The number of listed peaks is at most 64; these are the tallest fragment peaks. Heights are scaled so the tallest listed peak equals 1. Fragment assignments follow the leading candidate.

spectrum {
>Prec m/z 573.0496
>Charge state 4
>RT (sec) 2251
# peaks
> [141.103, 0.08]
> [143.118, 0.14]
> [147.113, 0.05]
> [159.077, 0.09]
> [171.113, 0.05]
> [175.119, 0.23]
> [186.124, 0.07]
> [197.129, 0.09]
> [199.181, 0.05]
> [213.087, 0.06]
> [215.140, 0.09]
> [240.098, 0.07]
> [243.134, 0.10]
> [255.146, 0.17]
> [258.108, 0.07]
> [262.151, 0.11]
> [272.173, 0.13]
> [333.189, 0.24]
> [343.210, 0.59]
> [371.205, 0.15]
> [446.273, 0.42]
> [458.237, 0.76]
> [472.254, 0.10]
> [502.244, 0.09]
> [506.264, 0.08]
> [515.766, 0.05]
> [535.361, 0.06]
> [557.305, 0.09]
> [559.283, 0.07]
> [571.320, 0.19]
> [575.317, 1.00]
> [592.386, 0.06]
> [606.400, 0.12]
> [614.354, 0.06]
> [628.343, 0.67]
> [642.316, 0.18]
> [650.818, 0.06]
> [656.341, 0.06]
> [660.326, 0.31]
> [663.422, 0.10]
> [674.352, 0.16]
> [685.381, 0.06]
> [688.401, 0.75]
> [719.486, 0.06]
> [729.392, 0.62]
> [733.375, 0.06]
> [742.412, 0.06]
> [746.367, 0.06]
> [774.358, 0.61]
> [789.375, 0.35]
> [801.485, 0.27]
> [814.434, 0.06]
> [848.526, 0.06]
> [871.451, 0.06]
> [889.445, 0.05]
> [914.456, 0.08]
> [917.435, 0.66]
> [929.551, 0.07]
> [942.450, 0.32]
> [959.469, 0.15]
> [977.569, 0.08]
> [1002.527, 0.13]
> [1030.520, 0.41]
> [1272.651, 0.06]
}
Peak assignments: y1 +R = 175.119 | y2 +P = 272.173 | y3 +A = 343.210 | y4 +D = 458.237 | y5 +L = 571.320 | y6 +G = 628.343 | y7 +T = 729.392 | b3 +RVD = 371.205 | b4 +M = 502.244 | b7 +ASN = 774.358 | b9 +PA = 942.450 | b12 2+ +KET = 650.818 | y2-NH3 = 255.146 | a7 = 746.367 | a9 = 914.456 | internal GL-CO = 143.118 | internal AS = 159.077 | internal GL = 171.113 | internal IT-H2O = 197.129 | internal IT = 215.140 | internal KETF = 506.264 | internal PAKETF = 674.352
Candidate: RVDMASNPAKETFITGLDAPR, almost certain
Modifications: none | Chemical formula: C98H161N29O32S | Intensity explained: 44% | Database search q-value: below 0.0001 | Precursor neutral mass: 2288.169 Da

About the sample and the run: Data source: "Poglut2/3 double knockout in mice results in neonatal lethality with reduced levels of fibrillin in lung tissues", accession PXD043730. Species sampled: Mus musculus. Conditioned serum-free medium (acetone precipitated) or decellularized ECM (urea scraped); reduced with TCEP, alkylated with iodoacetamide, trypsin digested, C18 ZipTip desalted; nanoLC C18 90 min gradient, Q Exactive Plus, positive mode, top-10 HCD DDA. Enzyme: trypsin. Fragmentation method: HCD.